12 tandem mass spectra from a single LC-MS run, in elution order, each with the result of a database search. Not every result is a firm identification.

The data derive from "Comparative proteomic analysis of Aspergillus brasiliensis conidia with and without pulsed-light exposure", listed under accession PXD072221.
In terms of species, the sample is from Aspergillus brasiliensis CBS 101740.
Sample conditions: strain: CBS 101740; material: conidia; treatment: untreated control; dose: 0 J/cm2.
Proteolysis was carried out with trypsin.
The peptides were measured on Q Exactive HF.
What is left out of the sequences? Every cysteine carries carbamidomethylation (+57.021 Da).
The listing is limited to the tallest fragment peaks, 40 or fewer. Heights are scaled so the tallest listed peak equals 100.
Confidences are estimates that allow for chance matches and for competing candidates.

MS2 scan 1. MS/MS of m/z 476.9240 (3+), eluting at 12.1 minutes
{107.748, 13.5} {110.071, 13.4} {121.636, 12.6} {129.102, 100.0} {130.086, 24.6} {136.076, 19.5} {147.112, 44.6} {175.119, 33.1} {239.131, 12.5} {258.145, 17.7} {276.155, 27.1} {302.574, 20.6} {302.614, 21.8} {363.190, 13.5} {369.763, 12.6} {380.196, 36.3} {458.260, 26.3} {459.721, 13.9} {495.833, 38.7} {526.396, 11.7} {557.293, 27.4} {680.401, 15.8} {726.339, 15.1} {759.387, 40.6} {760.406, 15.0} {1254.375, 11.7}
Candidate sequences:
* KLDEALPEKEEK (0.90)
Modifications: none | Formula: C62H105N15O23 | Calculated monoisotopic mass: 1427.7508 Da | Measured neutral mass: 1427.750 Da | Residues whose order the peaks leave open: K1-A5, P7-E10
Assigned peaks:
m/z 147.11: y1
m/z 276.16: y2
m/z 759.39: y6
m/z 380.20: y6(2+)
m/z 557.29: b5
m/z 129.10: y1-18
m/z 130.09: y1-17
m/z 258.15: y2-18

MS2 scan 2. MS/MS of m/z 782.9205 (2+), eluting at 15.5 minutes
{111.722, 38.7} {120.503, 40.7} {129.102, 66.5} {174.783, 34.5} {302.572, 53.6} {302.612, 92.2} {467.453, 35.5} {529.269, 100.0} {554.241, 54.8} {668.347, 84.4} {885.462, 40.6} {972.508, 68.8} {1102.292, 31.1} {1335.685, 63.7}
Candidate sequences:
* TKSYLSEKVPQER (0.90)
Modifications: none | Formula: C68H113N19O23 | Calculated monoisotopic mass: 1563.8257 Da | Measured neutral mass: 1563.826 Da | Residues whose order the peaks leave open: T1-K2, S3-L5, S6-V9, P10-R13
Assigned peaks:
m/z 529.27: y4
m/z 972.51: y8
m/z 1335.69: y11
m/z 668.35: y11(2+)

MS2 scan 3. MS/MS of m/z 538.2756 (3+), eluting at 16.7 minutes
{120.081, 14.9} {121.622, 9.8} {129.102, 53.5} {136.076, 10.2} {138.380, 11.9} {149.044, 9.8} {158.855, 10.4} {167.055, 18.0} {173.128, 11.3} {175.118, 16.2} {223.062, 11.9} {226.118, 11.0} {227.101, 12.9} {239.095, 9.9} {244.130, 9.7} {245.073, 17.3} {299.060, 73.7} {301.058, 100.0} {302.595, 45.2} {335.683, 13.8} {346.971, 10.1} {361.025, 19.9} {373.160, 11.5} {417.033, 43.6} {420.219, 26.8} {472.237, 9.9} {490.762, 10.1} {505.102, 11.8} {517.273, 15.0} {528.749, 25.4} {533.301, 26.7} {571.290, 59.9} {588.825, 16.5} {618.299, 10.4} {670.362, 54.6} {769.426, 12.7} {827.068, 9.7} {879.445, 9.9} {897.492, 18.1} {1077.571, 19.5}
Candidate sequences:
* KDEVPM[Oxidation]QVHLASSR (0.99)
Modifications: oxidation on M6 | Formula: C67H113N21O23S | Calculated monoisotopic mass: 1611.8039 Da | Measured neutral mass: 1611.805 Da | Residues whose order the peaks leave open: K1-D2, E3-V4, P5-M6, A11-S13
Assigned peaks:
m/z 175.12: y1
m/z 420.22: y4
m/z 533.30: y5
m/z 670.36: y6
m/z 335.68: y6(2+)
m/z 769.43: y7
m/z 897.49: y8
m/z 571.29: y10(2+)
m/z 244.13: b2
m/z 472.24: b4
m/z 1077.57: y10-64
m/z 226.12: b2-18
m/z 227.10: b2-17

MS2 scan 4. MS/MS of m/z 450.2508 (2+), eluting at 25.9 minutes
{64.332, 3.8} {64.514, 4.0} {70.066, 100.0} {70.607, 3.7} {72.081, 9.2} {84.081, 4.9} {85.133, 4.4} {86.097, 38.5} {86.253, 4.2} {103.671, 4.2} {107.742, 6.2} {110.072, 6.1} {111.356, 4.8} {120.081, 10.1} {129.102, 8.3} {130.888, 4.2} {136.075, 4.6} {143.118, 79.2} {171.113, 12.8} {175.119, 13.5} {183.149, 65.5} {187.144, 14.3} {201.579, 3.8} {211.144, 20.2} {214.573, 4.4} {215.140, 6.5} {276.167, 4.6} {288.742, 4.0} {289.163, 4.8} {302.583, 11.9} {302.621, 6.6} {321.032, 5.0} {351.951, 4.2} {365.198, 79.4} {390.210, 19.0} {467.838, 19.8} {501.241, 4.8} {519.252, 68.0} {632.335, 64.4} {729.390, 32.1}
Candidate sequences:
* GLPLENTR (0.99)
Modifications: none | Formula: C38H66N12O13 | Calculated monoisotopic mass: 898.4872 Da | Measured neutral mass: 898.487 Da | Residues whose order the peaks leave open: G1-L2
Assigned peaks:
m/z 175.12: y1
m/z 276.17: y2
m/z 390.21: y3
m/z 519.25: y4
m/z 632.34: y5
m/z 729.39: y6
m/z 365.20: y6(2+)
m/z 171.11: b2
m/z 501.24: y4-18
m/z 143.12: a2
m/z 183.15: int LP-28
m/z 211.14: int LP
m/z 70.07: P immonium
m/z 86.10: L/I immonium

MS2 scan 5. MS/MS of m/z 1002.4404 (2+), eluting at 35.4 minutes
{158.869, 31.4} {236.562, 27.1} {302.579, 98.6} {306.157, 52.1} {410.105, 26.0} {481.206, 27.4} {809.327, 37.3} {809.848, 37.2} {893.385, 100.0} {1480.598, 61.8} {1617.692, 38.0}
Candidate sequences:
* AFPAHYEFEDRYEDSK (0.60)
Measured neutral mass: 2002.866 Da
Assigned peaks:
m/z 1480.60: y11
m/z 1617.69: y12
m/z 893.39: y14(2+)
m/z 306.16: int PAH

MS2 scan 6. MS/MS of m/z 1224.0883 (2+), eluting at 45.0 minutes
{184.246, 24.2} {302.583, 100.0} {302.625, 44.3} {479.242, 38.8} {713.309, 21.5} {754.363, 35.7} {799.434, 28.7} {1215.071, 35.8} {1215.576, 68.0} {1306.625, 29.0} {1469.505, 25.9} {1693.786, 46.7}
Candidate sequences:
* RASEILEQESYSNSVFQSGTSK (0.60)
Measured neutral mass: 2446.162 Da
Assigned peaks:
m/z 479.24: y5
m/z 754.36: y7
m/z 799.43: b7
m/z 1306.63: b11
m/z 1693.79: b15
m/z 1215.07: precursor-18(2+)
m/z 1215.58: precursor-17(2+)

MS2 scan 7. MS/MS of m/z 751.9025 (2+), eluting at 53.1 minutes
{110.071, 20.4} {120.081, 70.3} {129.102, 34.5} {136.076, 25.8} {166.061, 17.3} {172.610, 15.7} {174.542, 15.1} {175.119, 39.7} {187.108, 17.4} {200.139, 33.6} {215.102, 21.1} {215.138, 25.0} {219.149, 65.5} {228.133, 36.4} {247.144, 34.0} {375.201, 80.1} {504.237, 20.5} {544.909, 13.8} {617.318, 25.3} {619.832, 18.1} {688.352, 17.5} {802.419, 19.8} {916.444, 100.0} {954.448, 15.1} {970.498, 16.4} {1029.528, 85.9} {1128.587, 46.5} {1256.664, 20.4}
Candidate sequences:
* FVQVINNAIEAER (0.99)
Modifications: none | Formula: C66H107N19O21 | Calculated monoisotopic mass: 1501.7889 Da | Measured neutral mass: 1501.790 Da | Residues whose order the peaks leave open: F1-V2, A11-E12
Assigned peaks:
m/z 175.12: y1
m/z 504.24: y4
m/z 617.32: y5
m/z 688.35: y6
m/z 802.42: y7
m/z 916.44: y8
m/z 1029.53: y9
m/z 1256.66: y11
m/z 247.14: b2
m/z 375.20: b3
m/z 1128.59: b10
m/z 619.83: y11-18(2+)
m/z 219.15: a2
m/z 200.14: int VQ-28
m/z 228.13: int VQ
m/z 120.08: F immonium

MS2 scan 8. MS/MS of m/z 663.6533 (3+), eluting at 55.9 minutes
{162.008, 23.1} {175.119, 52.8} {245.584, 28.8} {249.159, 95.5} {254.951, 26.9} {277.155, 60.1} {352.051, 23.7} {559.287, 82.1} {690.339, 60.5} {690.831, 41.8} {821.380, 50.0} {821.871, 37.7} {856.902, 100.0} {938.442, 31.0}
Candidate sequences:
* IYAFDFDAETGNISNRR (0.90)
Modifications: none | Formula: C87H129N25O29 | Calculated monoisotopic mass: 1987.9388 Da | Measured neutral mass: 1987.938 Da | Residues whose order the peaks leave open: F4-D5, F6-D7, A8-R16
Assigned peaks:
m/z 175.12: y1
m/z 559.29: y10(2+)
m/z 690.34: y12(2+)
m/z 821.38: y14(2+)
m/z 856.90: y15(2+)
m/z 938.44: y16(2+)
m/z 277.16: b2
m/z 249.16: a2

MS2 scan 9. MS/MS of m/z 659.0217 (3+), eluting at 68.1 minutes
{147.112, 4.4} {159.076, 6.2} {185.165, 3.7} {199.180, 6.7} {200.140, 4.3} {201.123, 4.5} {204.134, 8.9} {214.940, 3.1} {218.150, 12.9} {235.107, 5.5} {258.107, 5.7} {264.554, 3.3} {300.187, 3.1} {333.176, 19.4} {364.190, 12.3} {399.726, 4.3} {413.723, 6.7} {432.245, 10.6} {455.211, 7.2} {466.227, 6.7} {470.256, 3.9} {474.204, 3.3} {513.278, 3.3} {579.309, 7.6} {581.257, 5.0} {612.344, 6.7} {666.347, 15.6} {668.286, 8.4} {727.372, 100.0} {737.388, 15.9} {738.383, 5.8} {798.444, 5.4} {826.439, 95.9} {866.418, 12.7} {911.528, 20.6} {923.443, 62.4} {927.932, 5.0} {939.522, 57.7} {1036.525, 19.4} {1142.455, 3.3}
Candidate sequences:
* LRDAGVDVIIGEASFVDAK (0.99)
Modifications: none | Formula: C87H143N23O29 | Calculated monoisotopic mass: 1974.0422 Da | Measured neutral mass: 1974.043 Da | Residues whose order the peaks leave open: L1-G5
Assigned peaks:
m/z 147.11: y1
m/z 218.15: y2
m/z 333.18: y3
m/z 432.25: y4
m/z 579.31: y5
m/z 666.35: y6
m/z 737.39: y7
m/z 866.42: y8
m/z 923.44: y9
m/z 1036.53: y10
m/z 513.28: b5
m/z 612.34: b6
m/z 727.37: b7
m/z 364.19: b7(2+)
m/z 826.44: b8
m/z 413.72: b8(2+)
m/z 939.52: b9
m/z 200.14: y2-18
m/z 201.12: y2-17
m/z 798.44: a8
m/z 911.53: a9
m/z 159.08: int AS
m/z 235.11: int SF
m/z 258.11: int GEA

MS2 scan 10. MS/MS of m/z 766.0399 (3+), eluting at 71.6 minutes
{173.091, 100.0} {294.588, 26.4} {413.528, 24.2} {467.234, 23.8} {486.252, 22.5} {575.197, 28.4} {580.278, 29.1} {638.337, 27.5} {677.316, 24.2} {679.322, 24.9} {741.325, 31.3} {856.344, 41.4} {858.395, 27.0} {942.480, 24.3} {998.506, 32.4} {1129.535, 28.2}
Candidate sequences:
* TAVQSNLHFMLVVDGFDQM[Oxidation]K (0.90)
Modifications: oxidation on M19 | Formula: C101H158N26O31S2 | Calculated monoisotopic mass: 2295.1028 Da | Measured neutral mass: 2295.098 Da | Residues whose order the peaks leave open: T1-A2, V3-F9, L11-V13, G15-K20
Assigned peaks:
m/z 741.33: y6
m/z 856.34: y7
m/z 173.09: b2
m/z 998.51: b9
m/z 1129.54: b10

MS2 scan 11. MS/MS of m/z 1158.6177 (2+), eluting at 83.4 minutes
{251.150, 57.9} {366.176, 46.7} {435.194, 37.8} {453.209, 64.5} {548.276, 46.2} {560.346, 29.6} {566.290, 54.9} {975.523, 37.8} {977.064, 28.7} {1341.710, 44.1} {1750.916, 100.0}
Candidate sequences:
* IHDSLPAQISQIFYDAAVISK (0.90)
Modifications: none | Formula: C106H166N26O32 | Calculated monoisotopic mass: 2315.2161 Da | Measured neutral mass: 2315.221 Da | Residues whose order the peaks leave open: I1-H2, P6-I9, S10-K21
Assigned peaks:
m/z 1341.71: y12
m/z 1750.92: y16
m/z 251.15: b2
m/z 366.18: b3
m/z 453.21: b4
m/z 566.29: b5
m/z 975.52: b9
m/z 435.19: b4-18
m/z 548.28: b5-18

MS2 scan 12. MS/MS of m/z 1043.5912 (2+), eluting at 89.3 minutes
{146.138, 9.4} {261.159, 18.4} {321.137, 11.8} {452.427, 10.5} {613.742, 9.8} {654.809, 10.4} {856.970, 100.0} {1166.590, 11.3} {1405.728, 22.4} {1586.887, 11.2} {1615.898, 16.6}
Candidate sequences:
* IFLPPIGGLTVYIFGPPER (0.60)
Measured neutral mass: 2085.168 Da
Assigned peaks:
m/z 1405.73: y13
m/z 1615.90: y15
m/z 856.97: y16(2+)
m/z 261.16: b2